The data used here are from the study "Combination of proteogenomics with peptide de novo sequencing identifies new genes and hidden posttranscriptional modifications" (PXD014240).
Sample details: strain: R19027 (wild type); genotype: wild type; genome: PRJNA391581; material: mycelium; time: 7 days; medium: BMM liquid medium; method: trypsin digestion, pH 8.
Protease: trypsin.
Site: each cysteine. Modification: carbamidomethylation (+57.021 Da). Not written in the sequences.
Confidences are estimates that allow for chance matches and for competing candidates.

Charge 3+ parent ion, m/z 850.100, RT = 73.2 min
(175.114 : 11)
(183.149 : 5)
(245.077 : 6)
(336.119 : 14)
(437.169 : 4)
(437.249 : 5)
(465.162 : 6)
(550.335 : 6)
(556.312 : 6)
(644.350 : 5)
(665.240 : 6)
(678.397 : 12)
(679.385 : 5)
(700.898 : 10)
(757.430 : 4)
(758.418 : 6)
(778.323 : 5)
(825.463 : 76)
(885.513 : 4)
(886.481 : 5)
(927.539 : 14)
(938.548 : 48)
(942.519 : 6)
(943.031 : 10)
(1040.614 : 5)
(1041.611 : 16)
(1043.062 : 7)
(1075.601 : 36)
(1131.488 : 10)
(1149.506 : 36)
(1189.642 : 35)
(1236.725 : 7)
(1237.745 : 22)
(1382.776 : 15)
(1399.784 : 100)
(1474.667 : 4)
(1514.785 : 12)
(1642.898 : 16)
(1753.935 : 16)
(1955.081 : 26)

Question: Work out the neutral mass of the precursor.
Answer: From (m/z − 1.00728) × 3 we get 2547.278 Da.

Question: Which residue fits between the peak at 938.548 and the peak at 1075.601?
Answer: Gap of 137.053 observed, consistent with residue mass 137.059 for histidine (H).

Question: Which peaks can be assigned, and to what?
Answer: 245.077 is internal DE, 336.119 is b3, 437.169 is a4, 437.249 is y3, 465.162 is b4, 550.335 is y4, 665.240 is b6, 678.397 is y5, 778.323 is b7, 825.463 is y6, 938.548 is y7, 942.519 is y15 2+, 1075.601 is y8, 1131.488 is b10-H2O, 1149.506 is b10, 1189.642 is y9, 1382.776 is y11-NH3, 1399.784 is y11, 1514.785 is y12, 1642.898 is y13, 1753.935 is y14-NH3, 1955.081 is y16

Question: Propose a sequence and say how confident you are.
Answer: YGDEEALQKDPINHLFQLYVR, firm
Further peaks fit a co-eluting peptide: M(+15.99)GGSNPVIGLLGGGQLGR/2 at m/z 849.95, with 644.350 is y7, 757.430 is y8, 927.539 is y10, 1040.614 is y11